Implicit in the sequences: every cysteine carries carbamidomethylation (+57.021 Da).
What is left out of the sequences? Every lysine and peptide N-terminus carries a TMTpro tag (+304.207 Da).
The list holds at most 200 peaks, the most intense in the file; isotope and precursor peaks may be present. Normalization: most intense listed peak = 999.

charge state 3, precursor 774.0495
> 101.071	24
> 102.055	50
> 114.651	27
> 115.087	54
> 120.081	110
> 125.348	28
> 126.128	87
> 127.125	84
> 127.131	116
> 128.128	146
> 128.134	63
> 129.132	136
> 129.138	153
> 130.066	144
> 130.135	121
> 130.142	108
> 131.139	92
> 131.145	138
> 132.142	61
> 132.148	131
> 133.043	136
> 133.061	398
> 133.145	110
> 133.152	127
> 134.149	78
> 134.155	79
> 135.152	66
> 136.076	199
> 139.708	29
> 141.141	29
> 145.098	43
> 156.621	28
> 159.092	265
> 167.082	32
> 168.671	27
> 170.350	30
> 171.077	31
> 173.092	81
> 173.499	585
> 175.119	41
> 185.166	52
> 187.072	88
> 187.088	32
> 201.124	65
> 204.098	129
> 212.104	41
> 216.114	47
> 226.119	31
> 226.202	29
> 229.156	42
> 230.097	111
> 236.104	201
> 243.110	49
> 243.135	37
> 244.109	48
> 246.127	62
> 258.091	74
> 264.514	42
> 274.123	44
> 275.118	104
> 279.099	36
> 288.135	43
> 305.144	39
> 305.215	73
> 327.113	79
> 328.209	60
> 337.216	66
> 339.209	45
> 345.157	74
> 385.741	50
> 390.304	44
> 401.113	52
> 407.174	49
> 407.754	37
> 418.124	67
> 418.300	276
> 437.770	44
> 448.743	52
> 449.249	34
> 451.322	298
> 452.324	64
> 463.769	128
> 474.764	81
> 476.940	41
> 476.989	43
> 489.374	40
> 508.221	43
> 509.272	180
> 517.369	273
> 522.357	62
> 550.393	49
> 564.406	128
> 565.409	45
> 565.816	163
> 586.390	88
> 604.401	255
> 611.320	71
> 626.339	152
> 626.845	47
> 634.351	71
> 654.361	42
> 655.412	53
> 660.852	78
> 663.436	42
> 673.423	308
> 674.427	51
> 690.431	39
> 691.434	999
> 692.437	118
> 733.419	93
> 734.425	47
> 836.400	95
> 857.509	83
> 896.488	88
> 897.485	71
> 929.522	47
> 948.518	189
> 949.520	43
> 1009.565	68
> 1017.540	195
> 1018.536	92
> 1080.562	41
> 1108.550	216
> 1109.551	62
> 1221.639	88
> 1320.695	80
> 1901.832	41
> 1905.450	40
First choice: LVSSPCCIVTSTYGWTAN (99%)
PTMs: only the fixed ones | Formula: C95[13C]7H159N23[15N]2O32S2 | Error: +2.9 ppm | Backbone bonds with an ion: 10 of 17 | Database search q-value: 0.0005 | Protein: Heat shock protein HSP 90-beta (Hsp90ab1, P11499) | Position in protein: 584-601 | Observed mass: 2319.127 Da | Termini: one end was not made by the enzyme
Identified fragments: 204.098 = y2 +AN | 305.144 = y3 +T | 418.300 = b1 +L | 517.369 = b2 +V | 604.401 = b3 +S | 691.434 = b4 +S | 948.518 = b6 +PC | 1108.550 = b7 +C | 1221.639 = b8 +I | 1320.695 = b9 +V | 187.072 = y2-17 | 586.390 = b3-18 | 673.423 = b4-18 | 390.304 = a1 | 489.374 = a2 | 663.436 = a4 | 1080.562 = a7 | 345.157 = GWT internal | 407.174 = YGW internal | 418.124 = PCC internal | 508.221 = TYGW internal | 133.043 = immonium C(cam) | 136.076 = immonium Y | 159.092 = immonium W | 305.215 = whole tag | 126.128 = reporter | 127.125 = reporter | 127.131 = reporter | 128.128 = reporter | 128.134 = reporter | 129.132 = reporter | 129.138 = reporter | 130.135 = reporter | 130.142 = reporter | 131.139 = reporter | 131.145 = reporter | 132.142 = reporter | 132.148 = reporter | 133.145 = reporter | 133.152 = reporter | 134.149 = reporter | 134.155 = reporter | 135.152 = reporter | 674.427 = b4-18 M+1 | 692.437 = b4 M+1 | 949.520 = b6 M+1 | 1109.551 = b7 M+1

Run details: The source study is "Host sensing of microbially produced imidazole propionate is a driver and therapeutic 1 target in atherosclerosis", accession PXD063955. Species sampled: Mus musculus. Cleaved with trypsin. Instrument: Orbitrap Fusion, HCD.